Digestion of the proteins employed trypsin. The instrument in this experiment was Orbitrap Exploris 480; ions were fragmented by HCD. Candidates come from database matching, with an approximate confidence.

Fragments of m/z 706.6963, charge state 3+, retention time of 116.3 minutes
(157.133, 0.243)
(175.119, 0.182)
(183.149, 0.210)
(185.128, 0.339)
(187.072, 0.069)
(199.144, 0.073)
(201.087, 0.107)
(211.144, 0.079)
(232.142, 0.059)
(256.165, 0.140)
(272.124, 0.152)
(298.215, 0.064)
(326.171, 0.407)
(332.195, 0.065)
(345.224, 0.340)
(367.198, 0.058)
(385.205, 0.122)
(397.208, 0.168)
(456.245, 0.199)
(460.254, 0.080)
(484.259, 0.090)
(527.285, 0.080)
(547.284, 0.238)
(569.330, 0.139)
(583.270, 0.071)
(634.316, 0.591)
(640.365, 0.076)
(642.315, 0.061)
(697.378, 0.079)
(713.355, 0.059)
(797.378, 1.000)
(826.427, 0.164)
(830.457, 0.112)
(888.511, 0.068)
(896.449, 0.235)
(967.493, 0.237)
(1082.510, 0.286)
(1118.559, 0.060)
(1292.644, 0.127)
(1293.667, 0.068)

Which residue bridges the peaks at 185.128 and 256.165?
The peaks are 71.037 apart, matching alanine (A) with residue mass 71.037.

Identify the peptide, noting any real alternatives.
ALAEALAGEPIDAVYSSDLGR (0.99)

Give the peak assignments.
y1 +R (175.119), y2 +G (232.142), y3 +L (345.224), y4 +D (460.254), y5 +S (547.284), y6 +S (634.316), y7 +Y (797.378), y8 +V (896.449), y10 +DA (1082.510), y12 +PI (1292.644), b2 +AL (185.128), b3 +A (256.165), b4 +E (385.205), b5 +A (456.245), b6 +L (569.330), b7 +A (640.365), b9 +GE (826.427), b4-18 (367.198), a2 (157.133), internal PI-28 (183.149), internal GE (187.072), internal AE (201.087), internal PI (211.144), internal AEA (272.124), internal PID (326.171), internal GEPI (397.208)

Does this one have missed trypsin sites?
No.